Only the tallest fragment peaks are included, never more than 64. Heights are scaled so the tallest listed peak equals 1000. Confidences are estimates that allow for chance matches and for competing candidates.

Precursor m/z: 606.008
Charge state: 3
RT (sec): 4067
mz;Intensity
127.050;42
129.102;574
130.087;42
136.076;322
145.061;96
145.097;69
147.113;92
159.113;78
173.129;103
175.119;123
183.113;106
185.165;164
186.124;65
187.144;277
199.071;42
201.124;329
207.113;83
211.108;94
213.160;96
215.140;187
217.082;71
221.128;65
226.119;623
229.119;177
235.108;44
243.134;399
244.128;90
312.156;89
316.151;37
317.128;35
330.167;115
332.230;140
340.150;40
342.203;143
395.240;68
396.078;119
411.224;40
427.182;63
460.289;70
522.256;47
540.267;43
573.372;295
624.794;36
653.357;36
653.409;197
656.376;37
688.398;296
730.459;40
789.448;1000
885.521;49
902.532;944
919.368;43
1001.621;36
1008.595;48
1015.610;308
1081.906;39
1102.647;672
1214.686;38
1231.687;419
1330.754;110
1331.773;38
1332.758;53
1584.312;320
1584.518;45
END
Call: GSVLEVESLLTDLQGKK - 99%
Formula: C79H138N20O28
Intensity explained: 78%
Backbone bonds with an ion: 13 of 16
Species: Schistosoma mansoni
Precursor neutral mass: 1815.002 Da
Order not shown by the fragments: G1-S2, L4-E5, G15-K16
Assignments:
y7	789.45
y8	902.53
y10	1102.65
b3-H2O	226.12
y1-H2O	129.10
y11	1231.69
internal LE	243.13
internal SL	201.12
y9	1015.61
y6	688.40
y5	573.37
internal LT-CO	187.14
internal LT	215.14
internal EV	229.12
internal VL-CO	185.17
internal VLE	342.20
y3	332.23
internal ESL	330.17
y12	1330.75
internal SL-H2O	183.11
internal SL-CO	173.13
b2	145.06
internal VL	213.16
internal EV-H2O	211.11
y1	147.11
b3	244.13
internal ESL-H2O	312.16
internal ES	217.08
y4	460.29
internal GK	186.12
b2-H2O	127.05
y1-NH3	130.09
internal ES-H2O	199.07
internal VES	316.15

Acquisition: Source species: Schistosoma mansoni. Conditions of this sample: material: esophageal fragment; time: adult, 45 days after mouse infection. Protease used: trypsin.